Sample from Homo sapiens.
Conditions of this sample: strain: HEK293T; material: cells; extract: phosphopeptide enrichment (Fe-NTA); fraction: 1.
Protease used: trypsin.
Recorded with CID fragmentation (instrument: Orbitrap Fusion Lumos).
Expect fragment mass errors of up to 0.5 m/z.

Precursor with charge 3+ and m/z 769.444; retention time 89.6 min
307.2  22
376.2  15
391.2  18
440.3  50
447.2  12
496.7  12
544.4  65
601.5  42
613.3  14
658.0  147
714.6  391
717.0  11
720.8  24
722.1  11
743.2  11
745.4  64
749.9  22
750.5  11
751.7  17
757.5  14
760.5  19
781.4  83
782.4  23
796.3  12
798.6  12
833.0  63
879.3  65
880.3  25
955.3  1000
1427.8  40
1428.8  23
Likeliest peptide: [TMT6plex]-K[TMT6plex]SPPTTMLLPAS[Phospho]PAK[TMT6plex]
ID confidence: 99%
Formula: C93[13C]12H180N20[15N]3O29PS
From protein: HMG domain-containing protein 4 (HMGXB4, Q9UGU5)
Taxon: Homo sapiens
Observed mass: 2305.310 Da
Order taken from the database: K1-M7, A11-S12, P13-A14
Marked peaks:
* 376.2 = y1+
* 544.4 = y3+
* 782.4 = y5+
* 440.3 = y6++
* 601.5 = b7++
* 658.0 = b8++
* 1427.8 = b9+
* 714.6 = b9++
* 307.2 = y4-H3PO4++
* 781.4 = y6-H3PO4+
* 833.0 = b12-H3PO4++
* 1428.8 = b9+ 13C